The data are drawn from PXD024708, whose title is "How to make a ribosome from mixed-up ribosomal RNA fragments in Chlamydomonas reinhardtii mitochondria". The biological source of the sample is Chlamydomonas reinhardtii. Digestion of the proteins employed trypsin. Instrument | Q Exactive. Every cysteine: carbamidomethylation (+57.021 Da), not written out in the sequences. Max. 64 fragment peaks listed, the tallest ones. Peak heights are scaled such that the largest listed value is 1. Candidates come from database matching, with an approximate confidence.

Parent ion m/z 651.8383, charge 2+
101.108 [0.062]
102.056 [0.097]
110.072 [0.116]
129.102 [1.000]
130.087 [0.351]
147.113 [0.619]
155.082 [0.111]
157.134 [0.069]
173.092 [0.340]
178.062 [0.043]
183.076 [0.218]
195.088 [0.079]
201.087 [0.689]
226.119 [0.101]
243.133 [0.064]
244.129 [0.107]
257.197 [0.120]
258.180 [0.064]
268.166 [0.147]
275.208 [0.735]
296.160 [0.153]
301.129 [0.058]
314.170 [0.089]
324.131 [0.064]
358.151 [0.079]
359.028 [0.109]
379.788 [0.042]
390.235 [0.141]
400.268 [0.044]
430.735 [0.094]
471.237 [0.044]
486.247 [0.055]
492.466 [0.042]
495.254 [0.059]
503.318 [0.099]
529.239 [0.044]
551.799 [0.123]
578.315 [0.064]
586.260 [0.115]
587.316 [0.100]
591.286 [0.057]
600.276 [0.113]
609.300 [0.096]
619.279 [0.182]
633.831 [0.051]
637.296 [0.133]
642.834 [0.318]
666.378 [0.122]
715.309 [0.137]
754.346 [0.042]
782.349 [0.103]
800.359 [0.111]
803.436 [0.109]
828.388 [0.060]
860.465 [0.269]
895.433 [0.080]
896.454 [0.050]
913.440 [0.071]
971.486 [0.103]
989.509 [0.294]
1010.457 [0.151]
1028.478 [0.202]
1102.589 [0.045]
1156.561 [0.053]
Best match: EAIEGHYIDKK
Reliability: 99%
Modified residues: none; Molecular formula: C58H91N15O19; Mass error: +0.4 ppm; Share of listed intensity explained: 86%; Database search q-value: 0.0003; Protein match: Small ribosomal subunit protein uS17 N-terminal domain-containing protein (CHLRE_12g514500v5, A8JHC3); Taxon: Chlamydomonas reinhardtii; Precursor neutral mass: 1301.662 Da; Stretches of unproven order: none
What each peak is: y(1)+ at 147.11, y(2)+ at 275.21, y(3)+ at 390.24, y(4)+ at 503.32, y(5)+ at 666.38, y(6)+ at 803.44, y(7)+ at 860.47, y(7)++ at 430.74, y(8)+ at 989.51, y(8)++ at 495.25, y(9)+ at 1102.59, y(9)++ at 551.80, y(10)++ at 587.32, b(2)+ at 201.09, b(3)+ at 314.17, b(6)+ at 637.30, b(7)+ at 800.36, b(8)+ at 913.44, b(9)+ at 1028.48, b(10)+ at 1156.56, y(1)-H2O+ at 129.10, y(1)-NH3+ at 130.09, y(2)-H2O+ at 257.20, y(2)-NH3+ at 258.18, y(8)-H2O+ at 971.49, y(8)-H2O++ at 486.25, y(10)-H2O++ at 578.32, b(2)-H2O+ at 183.08, b(3)-H2O+ at 296.16, b(6)-H2O+ at 619.28, b(7)-H2O+ at 782.35, b(8)-H2O+ at 895.43, b(9)-H2O+ at 1010.46, a(1)+ at 102.06, a(2)+ at 173.09, a(6)+ at 609.30, parent-H2O++ at 642.83, internal-GH at 195.09, internal-IE at 243.13, internal-DK at 244.13, internal-HY at 301.13, internal-EGH at 324.13, internal-GHY at 358.15, internal-GHYI at 471.24, internal-HYID at 529.24, imm. K at 101.11, imm. H at 110.07